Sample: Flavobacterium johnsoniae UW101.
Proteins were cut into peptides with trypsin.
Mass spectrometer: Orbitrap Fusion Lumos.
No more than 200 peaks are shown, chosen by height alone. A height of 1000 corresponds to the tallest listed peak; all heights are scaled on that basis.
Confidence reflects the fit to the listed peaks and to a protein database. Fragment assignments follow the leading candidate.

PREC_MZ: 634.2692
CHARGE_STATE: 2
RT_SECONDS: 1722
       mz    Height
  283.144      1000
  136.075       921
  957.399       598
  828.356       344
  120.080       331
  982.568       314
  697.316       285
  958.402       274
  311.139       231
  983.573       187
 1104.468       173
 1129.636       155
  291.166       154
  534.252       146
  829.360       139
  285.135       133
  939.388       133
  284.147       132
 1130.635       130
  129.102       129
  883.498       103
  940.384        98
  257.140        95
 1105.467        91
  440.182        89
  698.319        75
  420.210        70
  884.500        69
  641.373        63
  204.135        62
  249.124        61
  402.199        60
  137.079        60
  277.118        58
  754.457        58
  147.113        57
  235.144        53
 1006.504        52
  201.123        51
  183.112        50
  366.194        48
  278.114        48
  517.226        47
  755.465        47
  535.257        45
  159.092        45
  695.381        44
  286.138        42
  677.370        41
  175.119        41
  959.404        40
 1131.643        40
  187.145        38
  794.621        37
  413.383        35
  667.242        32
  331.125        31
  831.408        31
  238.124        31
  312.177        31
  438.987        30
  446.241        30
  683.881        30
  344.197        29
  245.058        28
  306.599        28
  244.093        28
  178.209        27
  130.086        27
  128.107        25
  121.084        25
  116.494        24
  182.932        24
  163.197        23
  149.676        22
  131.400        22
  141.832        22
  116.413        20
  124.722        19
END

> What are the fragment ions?
120.080 Imm-F, 121.084 Imm-F M+1, 129.102 y1-H2O, 130.086 y1-NH3, 136.075 Imm-Y, 137.079 Imm-Y M+1, 147.113 y1, 204.135 y2, 244.093 NE internal, 249.124 FE-CO internal, 277.118 FE internal, 278.114 YN internal, 283.144 a2, 284.147 a2 M+1, 291.166 y3, 311.139 b2, 331.125 NES internal, 402.199 y4-H2O, 420.210 y4, 440.182 b3, 517.226 y5-NH3, 534.252 y5, 535.257 y5 M+1, 697.316 y6, 698.319 y6 M+1, 828.356 y7, 829.360 y7 M+1, 939.388 y8-H2O, 940.384 y8-H2O M+1, 957.399 y8, 958.402 y8 M+1, 959.404 y8 M+2, 1104.468 y9, 1105.467 y9 M+1

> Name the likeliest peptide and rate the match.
{"YFEMYNESGK": "confident"}
Probable second peptide in the scan: HFVELIQQPR (2+), giving 175.119 y1, 285.135 b2, 641.373 y5, 754.457 y6, 883.498 y7, 982.568 y8, 1129.636 y9